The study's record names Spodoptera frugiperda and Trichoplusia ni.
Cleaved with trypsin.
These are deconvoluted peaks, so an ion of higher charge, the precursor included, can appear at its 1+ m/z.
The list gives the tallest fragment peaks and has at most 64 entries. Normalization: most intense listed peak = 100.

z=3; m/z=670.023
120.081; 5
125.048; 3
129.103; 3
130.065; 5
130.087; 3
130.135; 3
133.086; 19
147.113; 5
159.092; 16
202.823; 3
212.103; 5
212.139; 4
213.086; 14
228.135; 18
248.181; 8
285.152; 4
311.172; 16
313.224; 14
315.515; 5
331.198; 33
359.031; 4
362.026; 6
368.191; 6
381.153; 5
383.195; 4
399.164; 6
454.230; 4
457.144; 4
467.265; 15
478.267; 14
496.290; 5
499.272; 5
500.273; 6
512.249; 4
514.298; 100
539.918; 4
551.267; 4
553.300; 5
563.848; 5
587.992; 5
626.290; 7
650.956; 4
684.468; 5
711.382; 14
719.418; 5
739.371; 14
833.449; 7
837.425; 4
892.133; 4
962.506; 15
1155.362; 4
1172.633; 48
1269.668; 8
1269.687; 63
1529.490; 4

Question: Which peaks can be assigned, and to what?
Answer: y1 +K 147.11, y3 +PS 331.20, y4 +F 478.27, y7 +NLQ 833.45, y10 +PLE 1172.63, y11 +P 1269.69, b3 +IGG 228.14, b6 +LPD 553.30, y1-H2O 129.10, y1-NH3 130.09, int PD 213.09, int GLPD 383.20, int PLEN 454.23, int LPDW 512.25, imm(F) 120.08, imm(W) 159.09

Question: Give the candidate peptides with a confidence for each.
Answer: IGGLPDWPPLENLQFPSK
Est. probability: 0.99
Could also be: none